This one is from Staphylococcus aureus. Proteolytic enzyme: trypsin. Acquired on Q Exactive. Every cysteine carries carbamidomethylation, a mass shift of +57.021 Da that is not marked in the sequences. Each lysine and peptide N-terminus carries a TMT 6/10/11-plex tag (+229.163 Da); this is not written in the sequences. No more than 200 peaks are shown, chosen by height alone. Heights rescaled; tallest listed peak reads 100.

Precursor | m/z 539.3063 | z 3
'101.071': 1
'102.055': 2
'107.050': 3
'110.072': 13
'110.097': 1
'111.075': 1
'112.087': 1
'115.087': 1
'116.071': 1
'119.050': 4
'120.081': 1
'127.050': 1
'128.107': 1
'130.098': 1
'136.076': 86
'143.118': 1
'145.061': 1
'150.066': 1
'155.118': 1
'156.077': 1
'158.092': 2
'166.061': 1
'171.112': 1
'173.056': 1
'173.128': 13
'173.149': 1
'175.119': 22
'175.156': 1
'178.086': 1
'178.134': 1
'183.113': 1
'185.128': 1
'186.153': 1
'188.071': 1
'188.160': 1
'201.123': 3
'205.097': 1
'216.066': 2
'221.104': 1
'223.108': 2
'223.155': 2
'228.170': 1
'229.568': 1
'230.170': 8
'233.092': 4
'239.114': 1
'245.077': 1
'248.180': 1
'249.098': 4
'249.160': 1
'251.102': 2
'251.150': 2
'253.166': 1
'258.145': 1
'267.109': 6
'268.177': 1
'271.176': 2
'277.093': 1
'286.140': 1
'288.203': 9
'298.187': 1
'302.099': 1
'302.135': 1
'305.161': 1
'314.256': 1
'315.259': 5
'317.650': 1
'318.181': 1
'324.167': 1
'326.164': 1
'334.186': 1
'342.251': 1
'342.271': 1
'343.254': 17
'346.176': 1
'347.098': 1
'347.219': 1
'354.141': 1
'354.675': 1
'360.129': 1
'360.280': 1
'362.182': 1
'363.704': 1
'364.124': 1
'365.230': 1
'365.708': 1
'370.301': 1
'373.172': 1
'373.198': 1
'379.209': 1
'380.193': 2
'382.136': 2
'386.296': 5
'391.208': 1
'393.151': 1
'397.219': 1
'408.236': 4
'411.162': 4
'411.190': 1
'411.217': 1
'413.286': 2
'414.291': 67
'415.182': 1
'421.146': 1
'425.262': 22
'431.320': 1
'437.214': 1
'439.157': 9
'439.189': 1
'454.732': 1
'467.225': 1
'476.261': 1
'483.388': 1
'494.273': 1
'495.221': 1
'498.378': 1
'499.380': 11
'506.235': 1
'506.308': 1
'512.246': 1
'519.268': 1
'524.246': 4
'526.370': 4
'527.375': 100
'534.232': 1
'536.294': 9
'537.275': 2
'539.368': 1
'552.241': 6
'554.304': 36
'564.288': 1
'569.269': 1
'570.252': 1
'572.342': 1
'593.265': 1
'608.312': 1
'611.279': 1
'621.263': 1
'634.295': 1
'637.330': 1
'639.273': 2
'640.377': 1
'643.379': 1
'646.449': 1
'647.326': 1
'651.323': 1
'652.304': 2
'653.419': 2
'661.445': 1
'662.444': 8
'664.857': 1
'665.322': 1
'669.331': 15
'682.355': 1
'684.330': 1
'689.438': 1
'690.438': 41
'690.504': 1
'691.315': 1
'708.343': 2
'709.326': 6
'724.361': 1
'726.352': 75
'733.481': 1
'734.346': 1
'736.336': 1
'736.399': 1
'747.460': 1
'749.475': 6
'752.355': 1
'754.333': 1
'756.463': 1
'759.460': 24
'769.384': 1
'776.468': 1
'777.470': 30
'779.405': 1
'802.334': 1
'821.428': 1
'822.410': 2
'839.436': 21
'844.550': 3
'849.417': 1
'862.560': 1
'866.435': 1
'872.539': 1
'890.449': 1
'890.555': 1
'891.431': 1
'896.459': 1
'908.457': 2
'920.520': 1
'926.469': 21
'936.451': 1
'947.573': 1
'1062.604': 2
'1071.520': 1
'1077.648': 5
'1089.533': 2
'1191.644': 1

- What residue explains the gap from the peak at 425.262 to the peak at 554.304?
  Subtraction gives 129.042, which matches the residue mass of glutamate (E) (129.043).

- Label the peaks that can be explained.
  E immonium = 102.055 | H immonium = 110.072 | H immonium+i = 111.075 | R-NH3 immonium = 112.087 | Y immonium = 136.076 | int LG-CO = 143.118 | int GD-CO = 145.061 | y1-NH3 = 158.092 | int LG = 171.112 | int GD = 173.056 | int SL-CO = 173.128 | y1 = 175.119 | int SL-H2O = 183.113 | int AL = 185.128 | int SL = 201.123 | int YS-CO = 223.108 | int HI-CO = 223.155 | tag ion = 230.170 | int YS-H2O = 233.092 | int EH-CO = 239.114 | int DE = 245.077 | int EH-H2O = 249.098 | int YS = 251.102 | int HI = 251.150 | int SLG = 258.145 | int EH = 267.109 | y2-NH3 = 271.176 | int LGD = 286.140 | y2 = 288.203 | int GDE = 302.099 | a1 = 315.259 | y5-H2O^2 = 326.164 | b1 = 343.254 | y6-H2O^2 = 354.675 | int EHI-H2O = 362.182 | int DEH-H2O = 364.124 | int SLGD = 373.172 | int EHI = 380.193 | int DEH = 382.136 | a2 = 386.296 | y3-NH3 = 408.236 | y7-H2O^2 = 411.217 | b2 = 414.291 | int LGDE = 415.182 | y3 = 425.262 | int GDEH = 439.157 | y8-H2O^2 = 454.732 | int DEHI = 495.221 | a3 = 499.380 | b3 = 527.375 | y4-H2O = 536.294 | y4-NH3 = 537.275 | y4 = 554.304 | y11^2 = 637.330 | y5-H2O = 651.323 | y5-NH3 = 652.304 | a4 = 662.444 | b10^2 = 664.857 | y5 = 669.331 | b4 = 690.438 | y6-H2O = 708.343 | y6-NH3 = 709.326 | y6 = 726.352 | a5 = 749.475 | b5-H2O = 759.460 | b5 = 777.470 | y7-H2O = 821.428 | y7-NH3 = 822.410 | y7 = 839.436 | a6 = 862.560 | b6-H2O = 872.539 | b6 = 890.555 | y8-H2O = 908.457 | y8 = 926.469 | b7 = 947.573 | b8 = 1062.604 | y9-H2O = 1071.520 | y9 = 1089.533 | b9 = 1191.644

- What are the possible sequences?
  LALYSLGDEHIR - near certain

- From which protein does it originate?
  Cadmium resistance transcriptional regulatory protein CadC (cadC, P20047), residues 94 to 105; number of other genes with the same peptide: 1.

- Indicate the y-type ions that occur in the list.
  y1, y2, y3, y4, y5, y6, y7, y8, y9 and y11.

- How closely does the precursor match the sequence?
  The theoretical value, m/z 539.3050, yields a relative error of +2.4 ppm.

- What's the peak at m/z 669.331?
  The ion y5 gives the peak at m/z 669.331; it corresponds to the last 5 residues (DEHIR), charge 1+.